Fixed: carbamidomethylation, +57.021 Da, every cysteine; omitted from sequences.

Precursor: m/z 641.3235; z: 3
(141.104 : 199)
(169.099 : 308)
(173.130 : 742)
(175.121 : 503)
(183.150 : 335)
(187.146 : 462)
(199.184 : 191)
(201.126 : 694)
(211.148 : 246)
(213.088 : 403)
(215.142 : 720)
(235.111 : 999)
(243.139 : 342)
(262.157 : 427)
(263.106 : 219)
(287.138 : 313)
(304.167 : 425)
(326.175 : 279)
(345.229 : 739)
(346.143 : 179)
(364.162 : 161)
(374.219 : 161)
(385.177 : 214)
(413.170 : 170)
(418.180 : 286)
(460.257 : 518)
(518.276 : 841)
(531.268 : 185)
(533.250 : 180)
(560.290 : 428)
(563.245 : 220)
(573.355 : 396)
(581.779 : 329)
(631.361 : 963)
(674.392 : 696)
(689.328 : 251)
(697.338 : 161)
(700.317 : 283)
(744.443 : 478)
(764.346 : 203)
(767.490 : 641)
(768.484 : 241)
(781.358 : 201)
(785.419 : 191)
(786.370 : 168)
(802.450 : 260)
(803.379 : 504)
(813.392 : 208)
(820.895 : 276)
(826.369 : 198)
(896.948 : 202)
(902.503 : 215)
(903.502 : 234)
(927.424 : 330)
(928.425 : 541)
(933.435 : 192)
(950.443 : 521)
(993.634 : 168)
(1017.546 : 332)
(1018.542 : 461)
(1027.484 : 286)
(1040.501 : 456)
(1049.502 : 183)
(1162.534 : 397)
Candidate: APIIMSFPHFYQADER
Confidence in the match: 0.99
Chemical formula: C89H128N22O24S; Error: +15.3 ppm; Matched intensity: 17%; Bonds covered: 9 of 15; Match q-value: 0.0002; Protein match: Lysosome membrane protein 2 (SCARB2, Q14108); Measured neutral mass: 1920.949 Da; Specificity: one end was not made by the enzyme
Fragment assignments: y7 at 928.425 | y1 at 175.121 | y2 at 304.167 | y9 at 1162.534 | y9++ at 581.779 | y2-NH3 at 287.138 | b2 at 169.099 | y13++ at 820.895 | y12++ at 764.346 | y6 at 781.358 | a2 at 141.104 | y8++ at 533.250

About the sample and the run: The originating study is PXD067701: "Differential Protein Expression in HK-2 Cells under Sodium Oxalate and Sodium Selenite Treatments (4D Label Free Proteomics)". Sample: Homo sapiens. Conditions of this sample: strain: HK-2; material: cells. Cleavage enzyme: trypsin. These are HCD spectra acquired on Q Exactive.